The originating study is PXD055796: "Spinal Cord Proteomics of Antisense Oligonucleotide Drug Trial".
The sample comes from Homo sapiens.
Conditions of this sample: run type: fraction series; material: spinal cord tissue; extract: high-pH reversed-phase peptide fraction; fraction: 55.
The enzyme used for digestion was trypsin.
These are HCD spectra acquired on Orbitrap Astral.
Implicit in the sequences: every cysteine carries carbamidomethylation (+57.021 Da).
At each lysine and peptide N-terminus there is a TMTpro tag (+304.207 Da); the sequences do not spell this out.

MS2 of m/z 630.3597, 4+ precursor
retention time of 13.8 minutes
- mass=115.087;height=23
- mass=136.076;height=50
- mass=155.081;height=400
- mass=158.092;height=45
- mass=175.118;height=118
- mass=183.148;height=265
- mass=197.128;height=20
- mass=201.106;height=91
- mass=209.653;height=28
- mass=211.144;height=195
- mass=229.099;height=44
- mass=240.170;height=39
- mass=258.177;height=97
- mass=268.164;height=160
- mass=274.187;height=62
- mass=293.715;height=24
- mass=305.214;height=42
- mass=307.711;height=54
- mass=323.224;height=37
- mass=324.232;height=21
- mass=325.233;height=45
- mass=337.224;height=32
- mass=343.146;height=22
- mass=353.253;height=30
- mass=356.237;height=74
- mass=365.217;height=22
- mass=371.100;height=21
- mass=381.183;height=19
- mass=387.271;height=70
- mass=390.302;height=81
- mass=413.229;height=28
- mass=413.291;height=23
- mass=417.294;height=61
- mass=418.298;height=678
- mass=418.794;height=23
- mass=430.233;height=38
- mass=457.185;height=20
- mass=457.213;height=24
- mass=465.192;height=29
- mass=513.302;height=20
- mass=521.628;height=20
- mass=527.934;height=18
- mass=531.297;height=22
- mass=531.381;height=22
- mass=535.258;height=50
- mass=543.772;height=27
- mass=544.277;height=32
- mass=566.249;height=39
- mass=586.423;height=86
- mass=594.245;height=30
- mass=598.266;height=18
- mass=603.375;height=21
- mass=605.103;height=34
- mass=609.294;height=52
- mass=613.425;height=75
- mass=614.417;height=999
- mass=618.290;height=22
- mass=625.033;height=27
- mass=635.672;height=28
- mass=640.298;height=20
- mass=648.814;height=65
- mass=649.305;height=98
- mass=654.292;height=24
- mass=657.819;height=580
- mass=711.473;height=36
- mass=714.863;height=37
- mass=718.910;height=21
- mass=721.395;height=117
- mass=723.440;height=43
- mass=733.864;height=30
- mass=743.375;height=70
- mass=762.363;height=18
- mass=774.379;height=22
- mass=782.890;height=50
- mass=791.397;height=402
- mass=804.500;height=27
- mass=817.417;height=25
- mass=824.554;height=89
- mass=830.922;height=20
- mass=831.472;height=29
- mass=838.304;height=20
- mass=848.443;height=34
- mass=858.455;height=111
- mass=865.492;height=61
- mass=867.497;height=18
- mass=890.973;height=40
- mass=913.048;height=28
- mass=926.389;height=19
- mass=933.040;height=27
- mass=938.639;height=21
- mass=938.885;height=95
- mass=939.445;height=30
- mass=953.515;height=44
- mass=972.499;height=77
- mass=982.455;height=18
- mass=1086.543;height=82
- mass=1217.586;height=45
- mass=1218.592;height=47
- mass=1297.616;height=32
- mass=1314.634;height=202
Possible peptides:
- IPVPILPGLPMNNHGNYIVR, confident, 99%
Mods: only the fixed ones
Mass error: -4.7 ppm
Explained intensity: 74%
Bonds covered: 14 of 19
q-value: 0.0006
Protein: Electron transfer flavoprotein-ubiquinone oxidoreductase, mitochondrial (ETFDH, Q16134)
Residues: 156-175
Residues whose order the peaks leave open: P2-V3, P7-L9, G15-Y17
Assignments:
mz,ion
175.118,y1
274.187,y2
387.271,y3
721.395,y6
858.455,y7
972.499,y8
1086.543,y9
543.772,y9 2+
1217.586,y10
609.294,y10 2+
1314.634,y11
657.819,y11 2+
791.397,y14 2+
527.934,y14 3+
635.672,y17 3+
418.298,b1
614.417,b3
711.473,b4
824.554,b5
158.092,y1-NH3
535.258,y9-NH3 2+
1297.616,y11-NH3
649.305,y11-NH3 2+
782.890,y14-NH3 2+
390.302,a1
586.423,a3
155.081,int. PG
183.148,int. PI-CO
197.128,int. PV
201.106,int. PM-CO
211.144,int. PI
229.099,int. PM
268.164,int. LPG
365.217,int. PGLP
457.185,int. PMNN
594.245,int. PMNNH
136.076,Y immonium
305.214,cleaved tag
544.277,y9 2+ iso1
1218.592,y10 iso1